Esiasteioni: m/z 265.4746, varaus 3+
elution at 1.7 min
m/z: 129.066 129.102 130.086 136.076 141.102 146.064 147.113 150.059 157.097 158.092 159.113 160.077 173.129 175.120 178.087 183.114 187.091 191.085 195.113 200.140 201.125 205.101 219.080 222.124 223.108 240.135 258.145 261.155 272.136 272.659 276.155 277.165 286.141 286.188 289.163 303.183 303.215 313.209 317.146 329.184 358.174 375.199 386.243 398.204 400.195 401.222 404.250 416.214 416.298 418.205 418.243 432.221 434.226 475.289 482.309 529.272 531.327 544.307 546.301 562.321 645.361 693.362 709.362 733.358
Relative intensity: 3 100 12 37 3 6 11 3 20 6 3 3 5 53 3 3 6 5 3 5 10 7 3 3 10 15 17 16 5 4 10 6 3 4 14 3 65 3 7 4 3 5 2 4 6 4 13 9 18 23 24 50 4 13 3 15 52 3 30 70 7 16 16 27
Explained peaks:
147.113	y1
276.155	y2
404.250	y3
475.289	y4
562.321	y5
693.362	y6
129.102	y1-H2O
130.086	y1-NH3
258.145	y2-H2O
386.243	y3-H2O
544.307	y5-H2O
272.659	y5-H2O²⁺
205.101	a2
Assignment: TMSAKEK
Match confidence: confident, 99%
Calculated monoisotopic mass: 793.4004 Da
Share of listed intensity explained: 30%
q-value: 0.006
Precursor neutral mass: 793.402 Da

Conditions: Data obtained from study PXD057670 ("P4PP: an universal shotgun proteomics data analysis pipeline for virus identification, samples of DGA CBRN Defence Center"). Conditions of this sample: strain: Vero; material: cell culture supernatant; extract: SP3 bead-based trypsin digest. The proteins underwent trypsin digestion. The experiment used Q Exactive as its mass spectrometer.